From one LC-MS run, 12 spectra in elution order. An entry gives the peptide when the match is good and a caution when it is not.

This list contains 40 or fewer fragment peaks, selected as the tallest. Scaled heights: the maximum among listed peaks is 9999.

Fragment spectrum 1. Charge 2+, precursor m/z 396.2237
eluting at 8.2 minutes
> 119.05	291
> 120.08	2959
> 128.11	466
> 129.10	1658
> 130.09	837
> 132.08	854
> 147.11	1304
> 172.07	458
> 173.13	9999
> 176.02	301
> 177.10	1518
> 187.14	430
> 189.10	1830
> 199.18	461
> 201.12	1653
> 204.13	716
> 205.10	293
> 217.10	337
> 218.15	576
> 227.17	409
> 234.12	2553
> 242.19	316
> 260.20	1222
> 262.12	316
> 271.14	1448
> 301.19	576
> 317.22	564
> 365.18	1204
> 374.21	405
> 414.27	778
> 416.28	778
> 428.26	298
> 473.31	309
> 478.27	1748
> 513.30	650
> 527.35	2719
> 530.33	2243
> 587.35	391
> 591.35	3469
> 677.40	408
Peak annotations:
- 147.11: y1 +K
- 260.20: y2 +I
- 416.28: y4 +GV
- 530.33: y5 +N
- 677.40: y6 +F
- 262.12: b2 +[Carbamidomethyl]-GF
- 129.10: y1-H2O
- 130.09: y1-NH3
- 242.19: y2-H2O
- 513.30: y5-NH3
- 234.12: a2
- 271.14: int. NGV
- 120.08: imm. F
Interpretation: [Carbamidomethyl]-GFNGVIK
Certainty: moderate

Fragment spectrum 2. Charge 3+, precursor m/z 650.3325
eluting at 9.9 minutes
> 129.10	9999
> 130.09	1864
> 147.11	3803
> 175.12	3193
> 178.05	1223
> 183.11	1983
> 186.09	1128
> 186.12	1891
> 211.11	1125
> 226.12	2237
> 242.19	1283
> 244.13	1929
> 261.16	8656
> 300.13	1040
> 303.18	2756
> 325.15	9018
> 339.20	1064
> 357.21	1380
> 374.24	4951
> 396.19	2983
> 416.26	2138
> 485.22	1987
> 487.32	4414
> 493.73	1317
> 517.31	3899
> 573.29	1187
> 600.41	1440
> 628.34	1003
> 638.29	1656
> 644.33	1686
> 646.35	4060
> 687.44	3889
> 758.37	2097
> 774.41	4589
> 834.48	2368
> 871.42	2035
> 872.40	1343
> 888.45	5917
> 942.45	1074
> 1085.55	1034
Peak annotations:
- 147.11: y1 +K
- 261.16: y2 +N
- 374.24: y3 +L
- 487.32: y4 +L
- 600.41: y5 +L
- 687.44: y6 +S
- 834.48: y7 +M[Oxidation]
- 242.19: b2 +KL
- 357.21: b3 +D
- 573.29: b5 +ES
- 758.37: b7 +AN
- 872.40: b8 +N
- 493.73: b9 2+ +N
- 129.10: y1-H2O
- 130.09: y1-NH3
- 244.13: y2-NH3
- 339.20: b3-H2O
- 485.22: b9-NH3 2+
- 186.09: int. AN
- 300.13: int. ANN
Interpretation: KLDESANNNQM[Oxidation]SLLLNK isolated at M+1
Certainty: very strong
Mods: oxidation on M11
Explained intensity: 51%
Bonds covered: 13 of 16
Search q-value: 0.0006
Protein match: WD40 repeat-containing protein (DDB_G0293070, Q54CB5)

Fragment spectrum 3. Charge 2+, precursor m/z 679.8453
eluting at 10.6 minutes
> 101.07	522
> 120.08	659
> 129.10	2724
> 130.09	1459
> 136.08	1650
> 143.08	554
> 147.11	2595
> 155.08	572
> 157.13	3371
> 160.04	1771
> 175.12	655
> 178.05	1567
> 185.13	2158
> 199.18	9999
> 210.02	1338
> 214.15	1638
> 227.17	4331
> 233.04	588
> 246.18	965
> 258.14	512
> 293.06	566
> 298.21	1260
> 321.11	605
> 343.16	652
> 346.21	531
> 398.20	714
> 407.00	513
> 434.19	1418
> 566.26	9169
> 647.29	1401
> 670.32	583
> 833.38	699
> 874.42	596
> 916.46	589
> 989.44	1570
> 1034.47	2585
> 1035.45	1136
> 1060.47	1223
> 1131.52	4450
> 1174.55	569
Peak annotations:
- 147.11: y1 +K
- 346.21: y3 +AQ
- 647.29: y6 +DDA
- 874.42: y8 +NL
- 989.44: y9 +D
- 1060.47: y10 +A
- 1131.52: y11 +A
- 566.26: y11 2+
- 227.17: b2 +LI
- 298.21: b3 +A
- 129.10: y1-H2O
- 130.09: y1-NH3
- 258.14: y2-NH3
- 199.18: a2
- 143.08: int. AA
- 157.13: int. IA-CO
- 185.13: int. IA
- 343.16: int. DNL
- 101.07: imm. Q
Interpretation: LIAADNLDDAAQK isolated at M+1
Certainty: strong
Mods: none
Explained intensity: 70%
Bonds covered: 7 of 12
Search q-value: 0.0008
Protein match: Succinate--CoA ligase [ADP-forming] subunit beta, mitochondrial (scsC, Q55AI5)

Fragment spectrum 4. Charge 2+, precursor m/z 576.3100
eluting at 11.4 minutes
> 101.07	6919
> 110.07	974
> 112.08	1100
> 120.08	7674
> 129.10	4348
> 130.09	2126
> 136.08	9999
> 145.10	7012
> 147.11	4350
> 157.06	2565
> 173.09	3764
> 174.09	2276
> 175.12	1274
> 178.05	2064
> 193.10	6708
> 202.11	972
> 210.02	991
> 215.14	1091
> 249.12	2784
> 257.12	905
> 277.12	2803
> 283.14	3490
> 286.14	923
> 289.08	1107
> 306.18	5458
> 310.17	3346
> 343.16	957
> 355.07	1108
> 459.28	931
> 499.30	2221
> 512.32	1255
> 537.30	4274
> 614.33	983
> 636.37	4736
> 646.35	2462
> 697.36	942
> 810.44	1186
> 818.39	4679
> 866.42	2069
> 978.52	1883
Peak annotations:
- 147.11: y1 +K
- 310.17: y2 +Y
- 537.30: y5 +AGV
- 636.37: y6 +V
- 978.52: y9 +DNL
- 173.09: b2 +TA
- 129.10: y1-H2O
- 130.09: y1-NH3
- 145.10: a2
- 343.16: int. DNL
- 136.08: imm. Y
Interpretation: TADNLVAGVYK isolated at M+1
Certainty: very strong
Mods: none
Explained intensity: 40%
Bonds covered: 5 of 10
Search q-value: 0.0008
Protein match: Delta-1-pyrroline-5-carboxylate dehydrogenase, mitochondrial (DDB_G0283293, Q54RA2)

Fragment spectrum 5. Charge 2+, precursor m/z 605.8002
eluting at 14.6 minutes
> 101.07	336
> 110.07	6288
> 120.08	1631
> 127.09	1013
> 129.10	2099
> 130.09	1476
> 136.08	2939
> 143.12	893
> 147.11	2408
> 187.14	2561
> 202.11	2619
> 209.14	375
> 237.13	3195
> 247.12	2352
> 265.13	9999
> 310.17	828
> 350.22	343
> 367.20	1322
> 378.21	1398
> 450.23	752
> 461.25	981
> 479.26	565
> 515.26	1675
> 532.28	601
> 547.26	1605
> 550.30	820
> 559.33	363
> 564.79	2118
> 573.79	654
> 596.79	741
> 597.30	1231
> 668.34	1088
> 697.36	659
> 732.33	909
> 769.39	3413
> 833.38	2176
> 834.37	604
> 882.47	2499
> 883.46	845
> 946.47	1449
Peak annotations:
- 147.11: y1 +K
- 310.17: y2 +Y
- 367.20: y3 +G
- 732.33: y6 +AFM[Oxidation]
- 833.38: y7 +T
- 946.47: y8 +L
- 265.13: b2 +[Formyl]-VH
- 378.21: b3 +L
- 479.26: b4 +T
- 550.30: b5 +A
- 697.36: b6 +F
- 129.10: y1-H2O
- 130.09: y1-NH3
- 450.23: y4-CH4SO
- 597.30: y5-CH4SO
- 769.39: y7-CH4SO
- 882.47: y8-CH4SO
- 247.12: b2-H2O
- 461.25: b4-H2O
- 532.28: b5-H2O
- 237.13: a2
- 350.22: a3
- 596.79: precursor-H2O 2+
- 110.07: imm. H
- 120.08: imm. F
- 136.08: imm. Y
Interpretation: [Formyl]-VHLTAFM[Oxidation]GYK
Certainty: strong
Mods: formylation on the N-terminus and oxidation on M7
Explained intensity: 76%
Bonds covered: 8 of 9
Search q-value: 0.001
Protein match: Large ribosomal subunit protein uL3 (rpl3, P34113)

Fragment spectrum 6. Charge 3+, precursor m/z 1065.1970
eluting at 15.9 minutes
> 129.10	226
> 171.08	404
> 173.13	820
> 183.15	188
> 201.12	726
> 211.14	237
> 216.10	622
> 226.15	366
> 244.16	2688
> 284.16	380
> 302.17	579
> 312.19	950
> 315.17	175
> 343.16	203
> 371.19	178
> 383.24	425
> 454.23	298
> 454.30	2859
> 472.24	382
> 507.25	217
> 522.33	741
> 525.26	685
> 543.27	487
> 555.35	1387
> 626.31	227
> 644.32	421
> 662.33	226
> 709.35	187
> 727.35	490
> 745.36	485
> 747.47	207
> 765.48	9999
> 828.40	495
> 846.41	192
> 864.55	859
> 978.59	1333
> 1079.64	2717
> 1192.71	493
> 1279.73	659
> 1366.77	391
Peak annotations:
- 244.16: y2 +PK
- 454.30: y4 +PL
- 555.35: y5 +T
- 765.48: y7 +PI
- 383.24: y7 2+
- 864.55: y8 +V
- 978.59: y9 +N
- 1079.64: y10 +T
- 201.12: b2 +SI
- 302.17: b3 +T
- 662.33: b7
- 129.10: y1-H2O
- 226.15: y2-H2O
- 747.47: y7-H2O
- 284.16: b3-H2O
- 371.19: b4-H2O
- 472.24: b5-H2O
- 543.27: b6-H2O
- 644.32: b7-H2O
- 745.36: b8-H2O
- 846.41: b9-H2O
- 173.13: a2
- 183.15: int. PI-CO
- 211.14: int. PI
- 216.10: int. TN
- 312.19: int. PIT
- 315.17: int. TNV
- 522.33: int. PITPL
Interpretation: SITSTATTTTNTQDSNDSSSITNVPITPLPK isolated at M+1
Certainty: strong
Mods: none
Explained intensity: 87%
Bonds covered: 10 of 30
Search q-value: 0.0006
Protein match: WD40 repeat-containing protein (DDB_G0293070, Q54CB5)

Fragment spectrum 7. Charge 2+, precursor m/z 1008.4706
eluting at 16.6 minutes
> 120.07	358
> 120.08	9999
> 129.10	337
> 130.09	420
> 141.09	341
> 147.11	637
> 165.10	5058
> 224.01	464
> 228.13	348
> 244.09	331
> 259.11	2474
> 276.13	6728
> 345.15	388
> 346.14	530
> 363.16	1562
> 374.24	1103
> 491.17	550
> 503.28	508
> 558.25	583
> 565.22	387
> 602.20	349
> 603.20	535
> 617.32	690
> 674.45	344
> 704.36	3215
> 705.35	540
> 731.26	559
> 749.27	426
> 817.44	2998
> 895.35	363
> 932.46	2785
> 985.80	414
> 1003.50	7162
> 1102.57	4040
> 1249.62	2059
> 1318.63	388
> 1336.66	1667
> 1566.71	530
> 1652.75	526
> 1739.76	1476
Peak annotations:
- 147.11: y1 +K
- 374.24: y3 +NL
- 503.28: y4 +E
- 617.32: y5 +N
- 704.36: y6 +S
- 817.44: y7 +L
- 932.46: y8 +D
- 1003.50: y9 +A
- 1102.57: y10 +V
- 1249.62: y11 +F
- 1336.66: y12 +S
- 1652.75: y15 +SDN
- 276.13: b2 +FQ
- 363.16: b3 +S
- 565.22: b5 +SD
- 129.10: y1-H2O
- 130.09: y1-NH3
- 259.11: b2-NH3
- 345.15: b3-H2O
- 346.14: b3-NH3
- 749.27: b7-NH3
- 895.35: b8-H2O
- 228.13: int. NL
- 244.09: int. NE
- 120.08: imm. F
Interpretation: FQSSDNSFVADLSNENLK isolated at M+1
Certainty: very strong
Mods: none
Explained intensity: 81%
Bonds covered: 14 of 17
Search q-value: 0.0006
Protein match: Dolichyl-diphosphooligosaccharide--protein glycosyltransferase subunit swp1 (swp1, Q54HG9)

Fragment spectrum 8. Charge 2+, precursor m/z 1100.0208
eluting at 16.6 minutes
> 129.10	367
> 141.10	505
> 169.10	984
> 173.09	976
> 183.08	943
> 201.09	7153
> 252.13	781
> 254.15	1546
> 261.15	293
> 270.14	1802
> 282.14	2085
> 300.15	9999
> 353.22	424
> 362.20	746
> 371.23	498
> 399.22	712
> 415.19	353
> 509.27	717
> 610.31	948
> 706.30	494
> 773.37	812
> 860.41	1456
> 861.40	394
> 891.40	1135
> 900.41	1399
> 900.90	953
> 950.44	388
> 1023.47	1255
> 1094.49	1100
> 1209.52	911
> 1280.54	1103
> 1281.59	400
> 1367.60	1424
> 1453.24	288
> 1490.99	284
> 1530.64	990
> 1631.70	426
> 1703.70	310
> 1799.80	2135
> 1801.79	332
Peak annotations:
- 261.15: y2 +NK
- 362.20: y3 +T
- 509.27: y4 +F
- 610.31: y5 +T
- 773.37: y6 +Y
- 860.41: y7 +S
- 1023.47: y8 +Y
- 1094.49: y9 +A
- 1209.52: y10 +D
- 1280.54: y11 +A
- 1367.60: y12 +S
- 1530.64: y13 +Y
- 1631.70: y14 +T
- 1799.80: y16 +PA
- 900.41: y16 2+
- 201.09: b2 +EA
- 300.15: b3 +V
- 399.22: b4 +V
- 129.10: y1-H2O
- 891.40: y16-H2O 2+
- 183.08: b2-H2O
- 282.14: b3-H2O
- 173.09: a2
- 371.23: a4
- 141.10: int. PA-CO
- 169.10: int. PA
- 252.13: int. PAT-H2O
- 270.14: int. PAT
Interpretation: EAVVPATYSADAYSYTFTNK isolated at M+1
Certainty: very strong
Mods: none
Explained intensity: 88%
Bonds covered: 16 of 19
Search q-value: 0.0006
Protein match: Dolichyl-diphosphooligosaccharide--protein glycosyltransferase subunit swp1 (swp1, Q54HG9)

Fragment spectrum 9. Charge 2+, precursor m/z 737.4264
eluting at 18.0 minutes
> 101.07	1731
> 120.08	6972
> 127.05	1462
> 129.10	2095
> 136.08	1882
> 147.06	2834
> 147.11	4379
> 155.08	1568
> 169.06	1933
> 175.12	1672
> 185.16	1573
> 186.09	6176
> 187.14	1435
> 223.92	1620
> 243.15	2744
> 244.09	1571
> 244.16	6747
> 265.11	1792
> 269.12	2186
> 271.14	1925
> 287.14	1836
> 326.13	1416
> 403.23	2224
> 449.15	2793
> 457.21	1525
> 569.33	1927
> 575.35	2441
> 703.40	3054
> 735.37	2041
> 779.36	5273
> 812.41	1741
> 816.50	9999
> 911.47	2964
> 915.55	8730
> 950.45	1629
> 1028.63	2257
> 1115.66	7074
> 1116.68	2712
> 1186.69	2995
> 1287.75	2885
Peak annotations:
- 175.12: y1 +R
- 575.35: y5
- 703.40: y6 +Q
- 816.50: y7 +I
- 915.55: y8 +V
- 1028.63: y9 +L
- 1115.66: y10 +S
- 1186.69: y11 +A
- 1287.75: y12 +T
- 186.09: b2 +GQ
- 287.14: b3 +T
- 169.06: b2-NH3
- 269.12: b3-H2O
- 101.07: imm. Q
Interpretation: GQTASLVIQSIISR isolated at M+1
Certainty: very strong
Mods: none
Explained intensity: 45%
Bonds covered: 9 of 13
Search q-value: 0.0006
Protein match: Myosin-I heavy chain (myoI, Q9U1M8)

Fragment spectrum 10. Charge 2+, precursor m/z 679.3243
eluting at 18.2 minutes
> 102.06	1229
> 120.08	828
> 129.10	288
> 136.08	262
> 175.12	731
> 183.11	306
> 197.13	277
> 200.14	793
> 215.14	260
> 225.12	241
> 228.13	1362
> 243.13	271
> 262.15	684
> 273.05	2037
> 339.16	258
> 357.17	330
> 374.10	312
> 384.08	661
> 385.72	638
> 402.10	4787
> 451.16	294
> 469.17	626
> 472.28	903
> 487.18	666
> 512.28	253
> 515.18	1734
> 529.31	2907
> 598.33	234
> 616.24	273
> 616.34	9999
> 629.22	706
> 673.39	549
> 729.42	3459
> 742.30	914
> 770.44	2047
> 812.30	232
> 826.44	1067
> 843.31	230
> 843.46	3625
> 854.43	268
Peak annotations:
- 175.12: y1 +R
- 262.15: y2 +S
- 472.28: y4 +PL
- 529.31: y5 +G
- 616.34: y6 +S
- 729.42: y7 +I
- 843.46: y8 +N
- 273.05: b2 +C[Pyro-carbamidomethyl]E
- 402.10: b3 +E
- 515.18: b4 +L
- 629.22: b5 +N
- 742.30: b6 +I
- 512.28: y5-NH3
- 598.33: y6-H2O
- 826.44: y8-NH3
- 384.08: b3-H2O
- 812.30: b7-NH3
- 374.10: a3
- 487.18: a4
- 200.14: int. LN-CO
- 215.14: int. EL-CO
- 225.12: int. EL-H2O
- 228.13: int. LN
- 243.13: int. EL
- 339.16: int. ELN-H2O
- 357.17: int. ELN
- 102.06: imm. E
Interpretation: C[Pyro-carbamidomethyl]EELNISGPLSR
Certainty: moderate

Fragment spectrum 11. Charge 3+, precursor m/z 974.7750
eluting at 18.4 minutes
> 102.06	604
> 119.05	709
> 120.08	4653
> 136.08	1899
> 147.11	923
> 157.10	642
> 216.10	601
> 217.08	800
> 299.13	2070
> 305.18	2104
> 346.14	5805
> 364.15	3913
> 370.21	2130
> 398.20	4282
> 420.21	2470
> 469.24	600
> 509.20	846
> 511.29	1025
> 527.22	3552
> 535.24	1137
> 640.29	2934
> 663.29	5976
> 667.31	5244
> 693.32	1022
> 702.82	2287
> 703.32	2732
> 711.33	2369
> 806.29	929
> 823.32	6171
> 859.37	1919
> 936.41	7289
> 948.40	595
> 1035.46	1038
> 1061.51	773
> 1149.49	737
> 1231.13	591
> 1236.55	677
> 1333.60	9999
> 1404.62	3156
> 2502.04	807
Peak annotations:
- 147.11: y1 +K
- 305.18: y3 +GT
- 420.21: y4 +D
- 535.24: y5 +D
- 663.29: y7 +GA
- 823.32: y8 +C[Carbamidomethyl]
- 936.41: y9 +I
- 1035.46: y10 +V
- 1236.55: y12 +SN
- 1333.60: y13 +P
- 667.31: y13 2+
- 1404.62: y14 +A
- 702.82: y14 2+
- 217.08: b2 +DT
- 364.15: b3 +F
- 527.22: b4 +Y
- 640.29: b5 +L
- 711.33: b6 +A
- 806.29: y8-NH3
- 346.14: b3-H2O
- 509.20: b4-H2O
- 693.32: b6-H2O
- 216.10: int. SQ
- 299.13: int. PSN
- 398.20: int. PSNV
- 511.29: int. PSNVI
- 120.08: imm. F
- 136.08: imm. Y
- 703.32: y14 2+ isotope
Interpretation: DTFYLASQSSSDTIAPSNVIC[Carbamidomethyl]GADDGTK isolated at M+2
Certainty: strong
Next best: DTFYLASQ[Deamidated]SSSDTIAPSNVIC[Carbamidomethyl]GADDGTK isolated at M+1 (very weak)
Deamidation and a 13C precursor both add about 1 Da.
Mods: carbamidomethylation on C21
Explained intensity: 90%
Bonds covered: 16 of 27
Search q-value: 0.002
Protein match: EGF-like domain-containing protein (DDB_G0270488, Q55E77)

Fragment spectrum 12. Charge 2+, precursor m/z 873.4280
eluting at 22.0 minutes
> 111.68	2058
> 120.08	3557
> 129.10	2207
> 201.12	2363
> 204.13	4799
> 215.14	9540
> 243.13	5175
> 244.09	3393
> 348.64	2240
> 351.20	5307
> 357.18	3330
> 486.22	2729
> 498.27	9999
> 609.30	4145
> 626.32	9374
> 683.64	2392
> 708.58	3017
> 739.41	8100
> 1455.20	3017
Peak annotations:
- 204.13: y2 +GK
- 351.20: y3 +F
- 498.27: y4 +F
- 626.32: y5 +Q
- 739.41: y6 +I
- 243.13: b2 +IE
- 357.18: b3 +N
- 486.22: b4 +E
- 129.10: y1-H2O
- 609.30: y5-NH3
- 215.14: a2
- 244.09: int. EN
- 120.08: imm. F
Interpretation: IENEEDYLIQFFGK isolated at M+1
Certainty: very strong
Mods: none
Explained intensity: 83%
Bonds covered: 8 of 13
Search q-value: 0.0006
Protein match: Protein-S-isoprenylcysteine O-methyltransferase (icmt-1, Q558K8)

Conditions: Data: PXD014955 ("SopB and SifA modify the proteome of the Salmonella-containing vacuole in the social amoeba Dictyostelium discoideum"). Species in the dataset: Dictyostelium discoideum and Salmonella enterica subsp. enterica serovar Typhimurium str. 14028S. Recorded for this sample: fraction: gel slice 1. Protease for the digest: trypsin. Mass spectrometer Q Exactive, fragmentation HCD.